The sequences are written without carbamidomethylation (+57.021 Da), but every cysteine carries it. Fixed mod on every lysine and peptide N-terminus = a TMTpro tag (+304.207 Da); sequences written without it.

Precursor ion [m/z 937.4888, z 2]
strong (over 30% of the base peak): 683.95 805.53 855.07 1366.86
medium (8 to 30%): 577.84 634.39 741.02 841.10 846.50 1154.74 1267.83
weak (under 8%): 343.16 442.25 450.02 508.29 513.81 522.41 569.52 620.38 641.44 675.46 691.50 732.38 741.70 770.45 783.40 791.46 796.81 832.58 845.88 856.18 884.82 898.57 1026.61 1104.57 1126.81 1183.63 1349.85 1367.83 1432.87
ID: HQAEQQQLVNEVF (prob. 99%)
Modifications: only the fixed ones | Precursor error: -1.3 ppm | Backbone bonds with an ion: 11 of 12 | Organism: Streptomyces venezuelae | Order not fixed by the main ion series: Q2-A3
Matched peaks:
ion	m/z
b1	442.25
y4	508.29
b7^2+	577.84
b8^2+	634.39
b3	641.44
b9^2+	683.95
b10^2+	741.02
b4	770.45
b11^2+	805.53
b12^2+	855.07
b5	898.57
b6	1026.61
y9	1104.57
b7	1154.74
b8	1267.83
b9	1366.86
b9 M+1	1367.83

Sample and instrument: The sample was taken from Streptomyces venezuelae. Sample conditions: strain: NRRL B-65442; material: mycelium from agar colonies; time: 5 days; mixed channels: wild type and mtrA deletion, each on MYM agar and R2YE agar; genome: NZ_CP018074.1. Proteins were cut into peptides with trypsin. Mass spectrometer Orbitrap Eclipse, fragmentation CID. Low-resolution MS/MS; allow 0.5 m/z on fragment masses.